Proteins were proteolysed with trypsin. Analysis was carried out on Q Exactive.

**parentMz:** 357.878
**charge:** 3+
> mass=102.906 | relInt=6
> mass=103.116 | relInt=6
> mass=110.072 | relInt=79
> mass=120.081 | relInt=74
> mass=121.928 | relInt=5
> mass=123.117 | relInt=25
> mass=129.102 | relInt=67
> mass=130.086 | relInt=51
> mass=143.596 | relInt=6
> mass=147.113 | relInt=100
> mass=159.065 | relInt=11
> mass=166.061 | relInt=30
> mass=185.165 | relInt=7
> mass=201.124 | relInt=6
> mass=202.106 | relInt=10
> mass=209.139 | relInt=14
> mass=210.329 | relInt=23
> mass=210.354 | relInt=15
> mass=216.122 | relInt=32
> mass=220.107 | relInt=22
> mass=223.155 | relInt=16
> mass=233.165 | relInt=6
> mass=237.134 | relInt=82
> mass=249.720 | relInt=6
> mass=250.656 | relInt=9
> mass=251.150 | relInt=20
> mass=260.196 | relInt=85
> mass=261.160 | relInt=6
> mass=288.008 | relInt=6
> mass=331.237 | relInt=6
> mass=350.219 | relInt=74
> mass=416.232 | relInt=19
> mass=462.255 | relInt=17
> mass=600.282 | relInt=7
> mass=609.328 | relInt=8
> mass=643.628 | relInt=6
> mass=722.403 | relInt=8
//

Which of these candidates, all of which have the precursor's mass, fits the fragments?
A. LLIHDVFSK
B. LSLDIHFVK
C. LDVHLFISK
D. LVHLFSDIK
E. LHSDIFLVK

D, that is, LVHLFSDIK. Matched fragment ions of the b and y series: 1 for A, 2 for B, 1 for C, 6 for D and 2 for E.

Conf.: secure
Assigned peaks: 110.07 is immonium H | 120.08 is immonium F | 129.10 is y1-H2O | 130.09 is y1-NH3 | 147.11 is y1 | 185.17 is a2 | 209.14 is int(VH-CO) | 223.16 is int(HL-CO) | 233.17 is int(LF-CO) | 237.13 is int(VH) | 251.15 is int(HL) | 260.20 is y2 | 261.16 is int(LF) | 350.22 is b3 | 462.26 is y4 | 609.33 is y5 | 722.40 is y6